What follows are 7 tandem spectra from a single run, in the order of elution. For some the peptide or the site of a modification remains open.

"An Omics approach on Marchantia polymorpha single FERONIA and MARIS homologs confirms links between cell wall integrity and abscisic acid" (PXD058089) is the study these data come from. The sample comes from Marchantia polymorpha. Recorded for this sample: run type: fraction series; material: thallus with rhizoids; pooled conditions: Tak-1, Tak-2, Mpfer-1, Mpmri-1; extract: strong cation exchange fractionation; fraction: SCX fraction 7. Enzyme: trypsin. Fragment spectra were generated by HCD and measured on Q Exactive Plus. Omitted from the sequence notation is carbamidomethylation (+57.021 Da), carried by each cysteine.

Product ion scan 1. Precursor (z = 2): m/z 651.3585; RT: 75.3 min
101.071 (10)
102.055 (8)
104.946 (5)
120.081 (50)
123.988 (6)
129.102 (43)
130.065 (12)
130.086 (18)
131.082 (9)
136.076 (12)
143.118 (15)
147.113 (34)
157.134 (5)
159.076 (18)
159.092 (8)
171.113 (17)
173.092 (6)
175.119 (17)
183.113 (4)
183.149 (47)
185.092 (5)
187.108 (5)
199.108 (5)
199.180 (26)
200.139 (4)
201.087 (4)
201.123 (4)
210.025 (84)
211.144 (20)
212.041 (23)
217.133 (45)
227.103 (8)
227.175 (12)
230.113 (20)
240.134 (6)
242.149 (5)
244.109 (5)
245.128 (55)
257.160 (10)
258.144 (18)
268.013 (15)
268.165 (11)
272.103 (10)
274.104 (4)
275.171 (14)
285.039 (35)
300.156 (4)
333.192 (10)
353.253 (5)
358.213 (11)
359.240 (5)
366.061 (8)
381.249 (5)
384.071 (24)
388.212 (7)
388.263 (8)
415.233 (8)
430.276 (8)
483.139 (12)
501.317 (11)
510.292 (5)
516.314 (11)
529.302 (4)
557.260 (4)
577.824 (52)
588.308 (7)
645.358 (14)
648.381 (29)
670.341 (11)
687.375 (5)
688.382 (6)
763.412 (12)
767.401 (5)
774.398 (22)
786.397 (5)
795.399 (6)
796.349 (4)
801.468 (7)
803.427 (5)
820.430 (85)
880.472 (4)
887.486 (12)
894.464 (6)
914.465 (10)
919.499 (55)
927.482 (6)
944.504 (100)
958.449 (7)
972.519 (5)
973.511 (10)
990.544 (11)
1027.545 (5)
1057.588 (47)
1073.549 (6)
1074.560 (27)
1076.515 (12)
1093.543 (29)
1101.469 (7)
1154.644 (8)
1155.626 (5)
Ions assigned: imm Q at 101.071; imm E at 102.055; imm F at 120.081; y_1-H2O at 129.102; y_1-NH3 at 130.086; y_1 at 147.113; a_2 at 217.133; b_2 at 245.128; y_2-H2O at 257.160; y_2-NH3 at 258.144; internal PIG at 268.165; y_2 at 275.171; internal GLE at 300.156; b_3 at 358.213; internal PIGL at 381.249; b_4 at 415.233; internal PIGLE at 510.292; y_4 at 516.314; y_9++ at 529.302; y_10++ at 577.824; y_5 at 645.358; y_6 at 774.398; b_7 at 786.397; y_7 at 887.486; b_8 at 914.465; y_8-NH3 at 927.482; y_8 at 944.504; b_9 at 1027.545; y_9 at 1057.588; y_10 at 1154.644
ID: FPIGLEEQIQK, probability 99%
Formula: C60H96N14O18
Share of listed intensity explained: 40%
Order not fixed by the main ion series: none

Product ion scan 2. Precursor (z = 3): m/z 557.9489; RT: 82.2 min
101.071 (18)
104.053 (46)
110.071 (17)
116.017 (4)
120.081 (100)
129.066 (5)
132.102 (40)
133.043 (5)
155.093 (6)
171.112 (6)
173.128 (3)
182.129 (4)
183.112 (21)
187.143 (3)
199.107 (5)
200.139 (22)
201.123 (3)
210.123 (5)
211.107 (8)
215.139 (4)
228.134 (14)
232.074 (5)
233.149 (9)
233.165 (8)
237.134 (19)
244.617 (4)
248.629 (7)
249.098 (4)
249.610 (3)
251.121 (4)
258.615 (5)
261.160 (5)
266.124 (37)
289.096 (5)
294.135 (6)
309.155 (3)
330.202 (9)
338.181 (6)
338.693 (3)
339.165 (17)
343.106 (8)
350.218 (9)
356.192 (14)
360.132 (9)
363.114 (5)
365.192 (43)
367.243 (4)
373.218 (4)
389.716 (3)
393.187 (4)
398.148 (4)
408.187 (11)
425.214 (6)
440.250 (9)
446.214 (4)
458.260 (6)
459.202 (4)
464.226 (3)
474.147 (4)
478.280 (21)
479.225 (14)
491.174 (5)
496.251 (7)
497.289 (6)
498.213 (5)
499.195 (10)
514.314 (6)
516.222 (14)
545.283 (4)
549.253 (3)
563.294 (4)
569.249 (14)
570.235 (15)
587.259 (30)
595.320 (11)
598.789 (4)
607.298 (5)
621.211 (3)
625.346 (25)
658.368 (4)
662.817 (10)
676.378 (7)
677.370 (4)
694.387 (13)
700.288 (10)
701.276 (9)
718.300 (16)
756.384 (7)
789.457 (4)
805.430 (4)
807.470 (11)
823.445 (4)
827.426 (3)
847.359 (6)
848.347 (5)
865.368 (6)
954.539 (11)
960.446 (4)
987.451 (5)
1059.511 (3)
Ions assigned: a_1 at 101.071; imm M at 104.053; imm H at 110.071; imm F at 120.081; y_1 at 132.102; imm C(cam) at 133.043; internal PT-CO at 171.112; internal PT at 199.107; a_2 at 200.139; b_2-H2O at 210.123; b_2-NH3 at 211.107; y_2-H2O at 215.139; b_2 at 228.134; internal CA at 232.074; y_2 at 233.149; internal FI-CO at 233.165; internal VH at 237.134; internal FI at 261.160; internal HQ at 266.124; internal QC at 289.096; y_3 at 330.202; b_3-H2O at 338.181; y_6-H2O++ at 338.693; b_3-NH3 at 339.165; internal IVH at 350.218; b_3 at 356.192; internal QCA at 360.132; internal CAM at 363.114; internal VHQ at 365.192; y_4-H2O at 440.250; y_4 at 458.260; internal VQCA at 459.202; internal HQPT at 464.226; internal QCAM at 491.174; internal FIVH at 497.289; b_4-H2O at 498.213; b_4-NH3 at 499.195; b_4 at 516.222; b_5-H2O at 569.249; b_5-NH3 at 570.235; b_5 at 587.259; y_5 at 595.320; b_10-H2O++ at 598.789; b_11-H2O++ at 662.817; y_6-H2O at 676.378; y_6 at 694.387; b_6-H2O at 700.288; b_6-NH3 at 701.276; b_6 at 718.300; y_7-H2O at 789.457; y_7 at 807.470; b_7-H2O at 847.359; b_7-NH3 at 848.347; b_7 at 865.368; y_8 at 954.539; b_8-H2O at 960.446; b_9-H2O at 1059.511
ID: QVQCAMFIVHQPTL, probability 99%
Formula: C74H118N20O20S2
Share of listed intensity explained: 74%
Order not fixed by the main ion series: Q1-V2

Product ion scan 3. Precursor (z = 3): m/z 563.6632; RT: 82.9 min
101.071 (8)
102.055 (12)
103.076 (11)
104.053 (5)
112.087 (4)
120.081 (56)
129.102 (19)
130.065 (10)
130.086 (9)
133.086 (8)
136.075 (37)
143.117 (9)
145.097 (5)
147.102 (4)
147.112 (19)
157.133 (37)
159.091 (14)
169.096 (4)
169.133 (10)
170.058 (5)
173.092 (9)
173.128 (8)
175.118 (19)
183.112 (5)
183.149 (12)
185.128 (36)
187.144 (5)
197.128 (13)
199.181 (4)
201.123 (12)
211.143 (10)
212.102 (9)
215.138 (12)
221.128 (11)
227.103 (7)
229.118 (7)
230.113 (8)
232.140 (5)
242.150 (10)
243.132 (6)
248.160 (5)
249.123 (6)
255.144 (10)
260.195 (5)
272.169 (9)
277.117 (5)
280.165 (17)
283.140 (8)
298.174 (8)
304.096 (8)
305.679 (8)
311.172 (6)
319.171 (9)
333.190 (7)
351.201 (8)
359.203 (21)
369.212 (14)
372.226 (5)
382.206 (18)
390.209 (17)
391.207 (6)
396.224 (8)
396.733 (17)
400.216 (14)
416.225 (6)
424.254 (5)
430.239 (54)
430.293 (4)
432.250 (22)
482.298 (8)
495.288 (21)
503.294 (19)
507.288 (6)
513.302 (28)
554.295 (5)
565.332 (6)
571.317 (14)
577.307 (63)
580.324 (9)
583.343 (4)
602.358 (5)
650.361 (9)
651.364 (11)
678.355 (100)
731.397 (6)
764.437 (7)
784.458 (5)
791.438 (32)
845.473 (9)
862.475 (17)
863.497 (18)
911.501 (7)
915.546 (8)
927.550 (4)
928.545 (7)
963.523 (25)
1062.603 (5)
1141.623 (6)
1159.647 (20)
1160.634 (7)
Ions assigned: none made
ID: unknown

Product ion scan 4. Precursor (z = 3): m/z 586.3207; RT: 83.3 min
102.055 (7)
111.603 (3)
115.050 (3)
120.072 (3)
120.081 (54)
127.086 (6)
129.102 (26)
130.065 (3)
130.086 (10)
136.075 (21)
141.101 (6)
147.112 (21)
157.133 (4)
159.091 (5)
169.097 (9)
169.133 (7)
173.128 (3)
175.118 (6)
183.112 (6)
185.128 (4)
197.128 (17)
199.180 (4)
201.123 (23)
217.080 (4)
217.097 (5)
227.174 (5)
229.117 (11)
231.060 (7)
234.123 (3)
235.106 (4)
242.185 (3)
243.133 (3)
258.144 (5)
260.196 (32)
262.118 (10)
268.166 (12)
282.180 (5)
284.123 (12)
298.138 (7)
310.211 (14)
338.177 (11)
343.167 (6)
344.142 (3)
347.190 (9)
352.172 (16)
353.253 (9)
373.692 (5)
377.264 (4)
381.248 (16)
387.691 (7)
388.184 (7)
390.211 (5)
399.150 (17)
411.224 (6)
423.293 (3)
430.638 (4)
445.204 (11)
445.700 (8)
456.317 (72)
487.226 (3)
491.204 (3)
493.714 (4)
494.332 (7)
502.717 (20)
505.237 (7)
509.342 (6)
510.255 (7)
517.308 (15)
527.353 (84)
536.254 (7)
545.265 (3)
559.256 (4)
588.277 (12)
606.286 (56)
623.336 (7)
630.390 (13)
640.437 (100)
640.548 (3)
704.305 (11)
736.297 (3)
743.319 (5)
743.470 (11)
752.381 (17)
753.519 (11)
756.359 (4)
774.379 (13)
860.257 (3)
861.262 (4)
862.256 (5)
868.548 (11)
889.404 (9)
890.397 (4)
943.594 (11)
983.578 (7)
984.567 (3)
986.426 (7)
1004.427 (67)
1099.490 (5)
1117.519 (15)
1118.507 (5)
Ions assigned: b_2 at 115.050; imm F at 120.081; y_1-H2O at 129.102; y_1-NH3 at 130.086; internal PA-CO at 141.101; y_1 at 147.112; internal LA-CO at 157.133; internal PA at 169.097; internal PV-CO at 169.133; internal LA at 185.128; internal PV at 197.128; internal LL-CO at 199.180; internal DL-CO at 201.123; internal DT at 217.080; internal LL at 227.174; internal DL at 229.117; internal DD at 231.060; a_3 at 234.123; y_2-H2O at 242.185; y_2 at 260.196; b_3 at 262.118; internal APV at 268.166; internal LAP at 282.180; internal PAD at 284.123; internal PVL at 310.211; b_7-H2O++ at 343.167; internal DDL at 344.142; b_7++ at 352.172; y_7++ at 377.264; internal LAPV at 381.248; b_8++ at 387.691; b_4 at 390.211; internal PADD at 399.150; b_9++ at 445.204; y_4 at 456.317; b_5-H2O at 487.226; b_10-H2O++ at 493.714; b_10++ at 502.717; b_5 at 505.237; y_5 at 527.353; b_11++ at 559.256; b_6-H2O at 588.277; b_6 at 606.286; y_6 at 640.437; y_7 at 753.519; b_8-H2O at 756.359; b_8 at 774.379; y_8 at 868.548; b_9 at 889.404; y_9 at 983.578; b_10-H2O at 986.426; b_10 at 1004.427; b_11 at 1117.519
ID: GGFKDTPADDLLAPVLK, probability 99%
Formula: C80H129N19O25
Share of listed intensity explained: 75%
Order not fixed by the main ion series: P14-V15

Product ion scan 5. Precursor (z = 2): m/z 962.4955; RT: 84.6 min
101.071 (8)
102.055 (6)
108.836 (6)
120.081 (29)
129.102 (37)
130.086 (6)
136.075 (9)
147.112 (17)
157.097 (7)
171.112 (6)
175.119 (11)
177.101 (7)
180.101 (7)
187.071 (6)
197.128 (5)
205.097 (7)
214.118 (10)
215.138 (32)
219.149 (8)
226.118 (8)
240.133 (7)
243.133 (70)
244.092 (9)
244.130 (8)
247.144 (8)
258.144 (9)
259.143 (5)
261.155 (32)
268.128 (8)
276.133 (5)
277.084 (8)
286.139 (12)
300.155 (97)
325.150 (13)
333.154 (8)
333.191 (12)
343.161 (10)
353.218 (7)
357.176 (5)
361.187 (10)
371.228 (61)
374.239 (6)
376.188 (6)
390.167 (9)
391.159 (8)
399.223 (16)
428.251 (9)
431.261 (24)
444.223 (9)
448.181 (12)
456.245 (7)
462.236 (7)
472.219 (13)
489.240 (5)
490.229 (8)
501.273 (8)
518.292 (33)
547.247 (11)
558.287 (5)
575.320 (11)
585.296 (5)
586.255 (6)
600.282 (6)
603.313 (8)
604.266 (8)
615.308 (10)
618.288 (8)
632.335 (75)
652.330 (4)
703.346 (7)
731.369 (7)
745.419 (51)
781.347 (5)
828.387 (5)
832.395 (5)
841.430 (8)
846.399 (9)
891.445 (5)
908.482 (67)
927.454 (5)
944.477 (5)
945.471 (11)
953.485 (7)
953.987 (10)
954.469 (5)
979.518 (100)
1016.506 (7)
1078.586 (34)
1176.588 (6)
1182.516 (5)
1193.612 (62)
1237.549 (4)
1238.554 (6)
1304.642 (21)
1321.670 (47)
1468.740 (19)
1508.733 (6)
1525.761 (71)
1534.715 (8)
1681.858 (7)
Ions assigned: imm Q at 101.071; imm E at 102.055; imm F at 120.081; y_1-H2O at 129.102; y_1-NH3 at 130.086; imm Y at 136.075; y_1 at 147.112; internal GV at 157.097; internal VA at 171.112; internal GF-CO at 177.101; internal EG at 187.071; internal GF at 205.097; internal GVG at 214.118; a_2 at 215.138; internal SGL-H2O at 240.133; b_2 at 243.133; internal QD at 244.092; y_2-NH3 at 244.130; internal SGL at 258.144; y_2 at 261.155; internal EGV-H2O at 268.128; internal FQ at 276.133; internal EGV at 286.139; b_3 at 300.155; internal GFQ at 333.154; internal QDV at 343.161; internal GVGF at 361.187; a_4 at 371.228; y_3 at 374.239; internal FQD at 391.159; b_4 at 399.223; a_5 at 428.251; y_4 at 431.261; internal GFQD at 448.181; b_5 at 456.245; internal AYIN at 462.236; internal FQDV at 490.229; y_5 at 518.292; a_6 at 575.320; b_6 at 603.313; y_6-NH3 at 615.308; y_6 at 632.335; y_12-H2O++ at 652.330; b_7 at 731.369; y_7 at 745.419; b_8-H2O at 828.387; y_16++ at 841.430; b_8 at 846.399; y_8 at 908.482; b_9-H2O at 927.454; b_9 at 945.471; p-H2O++ at 953.485; p-NH3++ at 953.987; y_9 at 979.518; b_10 at 1016.506; y_10 at 1078.586; y_11-NH3 at 1176.588; y_11 at 1193.612; y_12-NH3 at 1304.642; y_12 at 1321.670; y_13 at 1468.740; y_14-NH3 at 1508.733; y_14 at 1525.761; y_16 at 1681.858
ID: LEGVGFQDVAYINSGLNK, probability 99%
Formula: C86H134N22O28
Share of listed intensity explained: 84%
Order not fixed by the main ion series: L1-E2

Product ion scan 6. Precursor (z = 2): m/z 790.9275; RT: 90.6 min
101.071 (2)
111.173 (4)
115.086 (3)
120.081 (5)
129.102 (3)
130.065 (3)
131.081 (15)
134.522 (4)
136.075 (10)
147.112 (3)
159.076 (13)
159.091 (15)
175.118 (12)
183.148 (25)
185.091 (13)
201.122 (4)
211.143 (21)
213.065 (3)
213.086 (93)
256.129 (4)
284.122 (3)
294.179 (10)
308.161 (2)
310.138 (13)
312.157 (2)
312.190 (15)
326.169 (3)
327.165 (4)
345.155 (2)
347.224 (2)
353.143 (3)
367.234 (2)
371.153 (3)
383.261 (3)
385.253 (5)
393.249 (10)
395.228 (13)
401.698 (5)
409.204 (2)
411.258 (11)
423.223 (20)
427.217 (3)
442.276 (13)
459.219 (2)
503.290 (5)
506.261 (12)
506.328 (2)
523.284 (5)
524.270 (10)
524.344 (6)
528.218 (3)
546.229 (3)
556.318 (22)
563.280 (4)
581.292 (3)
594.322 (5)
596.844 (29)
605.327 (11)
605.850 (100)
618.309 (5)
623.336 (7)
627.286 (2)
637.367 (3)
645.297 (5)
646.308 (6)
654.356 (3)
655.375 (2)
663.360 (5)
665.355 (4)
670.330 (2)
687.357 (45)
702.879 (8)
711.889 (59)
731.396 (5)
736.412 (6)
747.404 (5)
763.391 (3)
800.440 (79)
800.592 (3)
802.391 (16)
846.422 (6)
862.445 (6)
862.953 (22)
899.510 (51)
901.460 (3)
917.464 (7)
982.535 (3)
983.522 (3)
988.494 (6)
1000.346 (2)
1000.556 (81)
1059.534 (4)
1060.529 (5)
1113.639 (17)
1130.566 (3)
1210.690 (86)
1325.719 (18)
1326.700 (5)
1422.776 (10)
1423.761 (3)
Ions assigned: a_2 at 131.081; b_2 at 159.076; y_1 at 175.118; internal PL-CO at 183.148; internal PD-CO at 185.091; internal TV at 201.122; internal PL at 211.143; internal PD at 213.086; b_3 at 256.129; internal APD at 284.122; internal PLT-H2O at 294.179; internal PDP at 310.138; internal PLT at 312.190; internal DPL at 326.169; b_4-H2O at 353.143; b_4 at 371.153; y_3 at 385.253; internal PLTV at 411.258; internal PDPL at 423.223; internal DPLT at 427.217; y_4 at 442.276; internal PDPLT at 524.270; internal PLTVI at 524.344; y_5 at 556.318; b_6-H2O at 563.280; b_6 at 581.292; y_11-H2O++ at 596.844; y_11++ at 605.850; internal PDPLTV at 623.336; y_12-H2O++ at 654.356; y_12++ at 663.360; y_6-NH3 at 670.330; y_6 at 687.357; y_13-H2O++ at 702.879; y_13++ at 711.889; y_14++ at 747.404; b_8-H2O at 763.391; y_7 at 800.440; y_8 at 899.510; y_9-NH3 at 983.522; y_9 at 1000.556; y_10 at 1113.639; y_11 at 1210.690; y_12 at 1325.719; y_13 at 1422.776
ID: SAPDPLTVIMNGPIR, probability 99%
Formula: C69H117N19O21S
Share of listed intensity explained: 77%
Order not fixed by the main ion series: P13-I14

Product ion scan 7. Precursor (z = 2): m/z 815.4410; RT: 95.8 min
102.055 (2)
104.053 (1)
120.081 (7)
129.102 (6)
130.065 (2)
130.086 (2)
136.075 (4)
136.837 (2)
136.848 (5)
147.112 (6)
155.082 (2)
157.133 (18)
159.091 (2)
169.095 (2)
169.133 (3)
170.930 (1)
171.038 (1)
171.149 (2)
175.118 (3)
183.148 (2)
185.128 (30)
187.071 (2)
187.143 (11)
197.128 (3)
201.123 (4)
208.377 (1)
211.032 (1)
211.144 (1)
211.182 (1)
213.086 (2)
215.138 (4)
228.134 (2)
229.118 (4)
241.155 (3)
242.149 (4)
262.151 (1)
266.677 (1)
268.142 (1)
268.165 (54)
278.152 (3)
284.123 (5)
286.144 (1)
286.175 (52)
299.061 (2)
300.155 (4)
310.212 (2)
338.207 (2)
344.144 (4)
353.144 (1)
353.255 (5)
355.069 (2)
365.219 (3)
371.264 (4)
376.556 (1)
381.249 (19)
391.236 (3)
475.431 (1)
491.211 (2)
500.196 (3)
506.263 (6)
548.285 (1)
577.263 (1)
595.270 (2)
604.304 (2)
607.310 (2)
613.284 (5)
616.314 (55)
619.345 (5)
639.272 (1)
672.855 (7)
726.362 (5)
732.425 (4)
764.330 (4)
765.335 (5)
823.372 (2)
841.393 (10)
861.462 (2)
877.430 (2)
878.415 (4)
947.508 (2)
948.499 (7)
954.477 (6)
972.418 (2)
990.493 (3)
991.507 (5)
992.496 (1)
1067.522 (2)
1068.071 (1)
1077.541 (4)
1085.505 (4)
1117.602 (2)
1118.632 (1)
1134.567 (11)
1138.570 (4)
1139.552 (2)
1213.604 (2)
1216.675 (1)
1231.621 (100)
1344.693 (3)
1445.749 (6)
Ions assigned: imm E at 102.055; imm M at 104.053; y_1-H2O at 129.102; y_1-NH3 at 130.086; y_1 at 147.112; internal PG at 155.082; a_2 at 157.133; internal LP-CO at 183.148; b_2 at 185.128; internal GE at 187.071; internal IT-CO at 187.143; internal IT-H2O at 197.128; internal ID-CO at 201.123; internal LP at 211.144; internal IT at 215.138; internal ID at 229.118; b_3-H2O at 268.165; y_2 at 278.152; internal PGE at 284.123; b_3 at 286.175; b_4-H2O at 381.249; y_3 at 391.236; internal PGESE at 500.196; y_4 at 506.263; y_11-H2O++ at 607.310; internal PGESEL at 613.284; y_11++ at 616.314; y_5 at 619.345; y_12++ at 672.855; y_6 at 732.425; y_7 at 861.462; y_8 at 948.499; y_9 at 1077.541; y_10 at 1134.567; y_11-H2O at 1213.604; y_11 at 1231.621; y_12 at 1344.693; y_13 at 1445.749
ID: AITLPGESELIDLMK, probability 99%
Formula: C72H124N16O24S
Share of listed intensity explained: 74%
Order not fixed by the main ion series: A1-I2